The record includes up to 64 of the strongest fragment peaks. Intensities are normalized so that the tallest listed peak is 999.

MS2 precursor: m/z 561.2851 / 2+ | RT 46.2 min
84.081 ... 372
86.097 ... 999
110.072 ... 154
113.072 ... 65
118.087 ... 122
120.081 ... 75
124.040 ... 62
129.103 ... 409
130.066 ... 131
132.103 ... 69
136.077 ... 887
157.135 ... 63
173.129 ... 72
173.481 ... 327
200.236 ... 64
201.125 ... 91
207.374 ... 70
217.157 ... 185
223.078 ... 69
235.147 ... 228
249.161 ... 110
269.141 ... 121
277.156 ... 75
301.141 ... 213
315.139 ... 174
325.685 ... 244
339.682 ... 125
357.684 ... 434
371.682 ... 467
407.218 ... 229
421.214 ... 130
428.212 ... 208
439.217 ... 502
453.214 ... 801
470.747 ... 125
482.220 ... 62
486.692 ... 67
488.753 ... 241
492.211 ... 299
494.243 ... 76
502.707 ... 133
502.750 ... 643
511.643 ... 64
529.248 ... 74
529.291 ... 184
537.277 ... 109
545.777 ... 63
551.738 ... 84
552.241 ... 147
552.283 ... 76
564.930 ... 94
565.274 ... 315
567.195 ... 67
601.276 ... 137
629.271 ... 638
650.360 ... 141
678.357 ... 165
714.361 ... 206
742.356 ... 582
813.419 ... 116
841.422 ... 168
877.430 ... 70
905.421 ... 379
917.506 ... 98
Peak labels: {"immonium L/I": 86.097, "immonium H": 110.072, "y1": 118.087, "immonium Y": 136.077, "y2": 217.157, "LY-CO internal": 249.161, "LY internal": 277.156, "b5++": 315.139, "b6++": 371.682, "b4-CH4SO": 428.212, "b7++": 453.214, "b4": 492.211, "b8++": 502.750, "precursor-CH4SO++": 529.291, "precursor-H2O++": 552.283, "b5-CH4SO": 565.274, "a5": 601.276, "b5": 629.271, "b6-CH4SO": 678.357, "a6": 714.361, "b6": 742.356, "b7-CH4SO": 841.422, "a7": 877.430, "b7": 905.421, "y7": 917.506}
Possible peptides: {"GM(ox)MRHLYVV": 0.70, "GMM(ox)RHLYVV": 0.25}

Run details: The material is from Homo sapiens. Sample details: run type: fraction series; strain: SK-N-MC expressing HLA-A*02:01; material: cells; health: Ewing sarcoma; treatment: interferon gamma; dose: 100 IU/mL; time: 24 h; extract: HLA class I peptides (bb7.2 immunoprecipitation); fraction: 2. The peptides went into the measurement without being digested by a protease. Setup: Orbitrap Fusion, HCD.